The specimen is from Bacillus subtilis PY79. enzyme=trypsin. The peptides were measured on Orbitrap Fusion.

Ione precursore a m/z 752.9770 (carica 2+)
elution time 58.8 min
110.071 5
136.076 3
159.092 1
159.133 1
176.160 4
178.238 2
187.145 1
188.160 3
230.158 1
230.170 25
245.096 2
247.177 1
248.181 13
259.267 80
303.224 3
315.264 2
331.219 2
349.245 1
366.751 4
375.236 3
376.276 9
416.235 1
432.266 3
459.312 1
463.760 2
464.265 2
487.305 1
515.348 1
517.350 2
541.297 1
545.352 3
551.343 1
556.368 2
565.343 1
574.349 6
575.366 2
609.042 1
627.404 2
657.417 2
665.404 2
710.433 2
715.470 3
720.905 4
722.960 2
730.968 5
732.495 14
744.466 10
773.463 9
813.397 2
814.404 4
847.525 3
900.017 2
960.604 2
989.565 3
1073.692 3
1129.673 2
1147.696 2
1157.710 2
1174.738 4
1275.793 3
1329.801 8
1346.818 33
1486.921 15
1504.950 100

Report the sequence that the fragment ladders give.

The precursor m/z of 752.9770 at charge 2+ translates to a neutral mass of 1503.939 Da.

y ladder (C-terminus first), start = water + proton (19.018):
y1 376.276: +357.258 = K(+229.16)
y 732.495: +356.219 = a gap, not read here
y 847.525: +115.030 = D
y 960.604: +113.079 = L/I
y 1073.692: +113.088 = L/I
y 1174.738: +101.046 = T
What remains between the final y ion and the whole peptide (MH+)? 330.21 = T with the terminal +229.16

The b ions, taken from the N-terminus, build up from a proton (1.007):
b1 331.219: +330.212 = T with the terminal +229.16
b2 432.266: +101.047 = T
b3 545.352: +113.086 = L/I
b5 773.463: +228.111 = a gap consistent with D + L/I, or E + V, or M + P
b 1129.673: +356.210 = a gap, not read here
Spacing between the final b ion and MH+ minus water: 357.26 = K(+229.16)

Reading, N- to C-terminus: [+229.1629]-TTLLD[356.210 Da]K[+229.1629] (unresolved stretches are given as masses). Any L could be I.

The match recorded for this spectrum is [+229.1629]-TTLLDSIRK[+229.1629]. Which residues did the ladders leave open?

356.210 Da is SIR, whose residues add up to 356.217.
The whole peptide comes to 1503.939 Da, against 1503.939 measured.

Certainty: very high
What each peak is: y1 376.276, y4 732.495, y4++ 366.751, y5 847.525, y6 960.604, y7 1073.692, y8 1174.738, b1 331.219, b2 432.266, b3 545.352, b5 773.463, b8 1129.673, b8++ 565.343, y2-NH3 515.348, y4-NH3 715.470, y8-NH3 1157.710, a1 303.224, a3 517.350, p-NH3++ 744.466, p 1504.950, cleaved tag 230.170